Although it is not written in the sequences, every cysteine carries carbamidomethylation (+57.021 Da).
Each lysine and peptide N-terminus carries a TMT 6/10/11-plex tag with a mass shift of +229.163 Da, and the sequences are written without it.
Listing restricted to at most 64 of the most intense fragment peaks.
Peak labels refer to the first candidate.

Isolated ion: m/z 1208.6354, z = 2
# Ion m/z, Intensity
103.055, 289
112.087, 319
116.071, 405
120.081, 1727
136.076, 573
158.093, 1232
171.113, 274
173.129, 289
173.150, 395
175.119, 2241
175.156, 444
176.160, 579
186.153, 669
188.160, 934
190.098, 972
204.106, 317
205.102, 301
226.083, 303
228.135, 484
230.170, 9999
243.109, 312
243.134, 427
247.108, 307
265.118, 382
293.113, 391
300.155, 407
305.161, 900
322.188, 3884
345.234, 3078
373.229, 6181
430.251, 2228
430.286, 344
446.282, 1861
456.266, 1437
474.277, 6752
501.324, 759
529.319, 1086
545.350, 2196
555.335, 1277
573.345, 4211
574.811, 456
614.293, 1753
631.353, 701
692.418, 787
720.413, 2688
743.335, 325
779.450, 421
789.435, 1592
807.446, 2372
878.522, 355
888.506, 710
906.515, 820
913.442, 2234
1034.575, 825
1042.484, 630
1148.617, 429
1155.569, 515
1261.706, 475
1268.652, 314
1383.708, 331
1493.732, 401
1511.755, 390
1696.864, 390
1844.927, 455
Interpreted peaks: 230.170 -> cleaved tag; 474.277 -> b2; 373.229 -> b1; 573.345 -> b3; 322.188 -> y2; 345.234 -> a1; 720.413 -> b4; 807.446 -> b5; 175.119 -> y1; 913.442 -> y7; 545.350 -> a3; 446.282 -> a2; 614.293 -> y4; 120.081 -> F immonium; 789.435 -> b5-H2O; 456.266 -> b2-H2O; 555.335 -> b3-H2O; 158.093 -> y1-NH3; 305.161 -> y2-NH3; 1034.575 -> b7; 906.515 -> b6; 692.418 -> a4; 888.506 -> b6-H2O; 1042.484 -> y8; 136.076 -> Y immonium; 1155.569 -> y9; 228.135 -> internal VQ; 1261.706 -> b9; 1148.617 -> b8; 243.134 -> internal IE; 779.450 -> a5; 300.155 -> internal IEG; 1493.732 -> y12-NH3; 293.113 -> internal EY; 1696.864 -> y14; 265.118 -> internal EY-CO; 878.522 -> a6; 743.335 -> y5; 112.087 -> R-NH3 immonium; 1268.652 -> y10; 243.109 -> internal QN; 171.113 -> internal GL
Best match: E[Methyl]TVFSVQNLIEGLEYEFR
Assignment confidence: 90%
Could also be: n/a
Chemical formula: C108[13C]4H171N24[15N]O34; Calculated mass: 2415.2525 Da; Mass error: +1.6 ppm; Explained intensity: 84%; Bonds covered: 15 of 17; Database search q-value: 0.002; From protein: Titin (Ttn, A2ASS6); Position in protein: 32670-32687; Taxon: Mus musculus

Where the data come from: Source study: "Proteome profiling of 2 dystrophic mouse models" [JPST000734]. Sample source (organism): Mus musculus. Sample details: strain: C57BL/6 background; material: tibialis anterior muscle; health: mixed: healthy and Duchenne muscular dystrophy models; multiplexed genotypes: wild type, mdx, mdx52 (3 mice each); fraction: IEF fraction 39. Digestion enzyme: trypsin. Fragmentation by HCD; spectra measured on Q Exactive.